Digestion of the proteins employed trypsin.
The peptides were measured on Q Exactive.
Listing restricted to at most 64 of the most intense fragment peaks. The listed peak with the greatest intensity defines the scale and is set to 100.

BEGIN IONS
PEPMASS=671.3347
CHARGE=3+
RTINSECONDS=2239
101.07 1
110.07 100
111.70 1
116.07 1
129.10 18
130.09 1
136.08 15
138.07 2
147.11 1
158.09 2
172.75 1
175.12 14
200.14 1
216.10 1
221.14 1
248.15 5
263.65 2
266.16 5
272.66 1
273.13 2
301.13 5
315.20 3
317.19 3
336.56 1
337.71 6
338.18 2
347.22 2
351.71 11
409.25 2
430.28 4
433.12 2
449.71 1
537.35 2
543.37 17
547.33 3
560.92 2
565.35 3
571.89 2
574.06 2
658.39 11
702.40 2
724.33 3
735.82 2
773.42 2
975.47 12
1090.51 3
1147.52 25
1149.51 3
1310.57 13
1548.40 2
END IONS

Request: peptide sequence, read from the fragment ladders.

Precursor m/z 671.3347 at 3+ works out to 2010.982 Da neutral mass.

y ladder, read from the C-terminal end, beginning with water plus a proton (19.018):
y1 175.12: +156.10 = R
y3 317.19: +142.07 = a gap consistent with A + A
y4 430.28: +113.09 = L/I
y5 543.37: +113.09 = L/I
y6 658.39: +115.02 = D
y7 773.42: +115.03 = D
y9 975.47: +202.05 = maybe D + S; order not shown
y10 1090.51: +115.04 = D
y11 1147.52: +57.01 = G
y12 1310.57: +163.05 = Y
Final y -> MH+: 701.42 = a gap, not read here

b ladder from the N-terminus, baseline proton = 1.007:
b2 266.16: +265.15 = maybe H + K; order not shown
b(n) 565.35: +299.19 = a gap, not read here
b(n) 702.40: +137.05 = H

Partial sequence: <gap 265.15><gap 299.19>HYGD<gap 202.05>DDLL<gap 142.07>R. L stands for leucine or isoleucine, which have the same mass.

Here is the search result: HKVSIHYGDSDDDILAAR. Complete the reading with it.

HK weighs 265.154, for the gap of 265.15.
VSI weighs 299.185, for the gap of 299.19.
SD weighs 202.059, for the gap of 202.05.
AA weighs 142.074, for the gap of 142.07.
Calculated mass 2010.976 Da; observed 2010.982 Da.

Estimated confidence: secure, 99%
Assignments: 175.12 is y1 +R, 317.19 is y3 +AA, 430.28 is y4 +L, 543.37 is y5 +I, 658.39 is y6 +D, 773.42 is y7 +D, 975.47 is y9 +SD, 1090.51 is y10 +D, 1147.52 is y11 +G, 1310.57 is y12 +Y, 724.33 is y13^2 +H, 266.16 is b2 +HK, 565.35 is b5 +VSI, 702.40 is b6 +H, 351.71 is b6^2, 158.09 is y1-NH3, 248.15 is b2-H2O, 347.22 is b3-H2O, 547.33 is b5-H2O, 537.35 is a5, 273.13 is internal HY-CO, 301.13 is internal HY, 338.18 is internal SIH, 433.12 is internal DSDD, 110.07 is imm(H), 136.08 is imm(Y)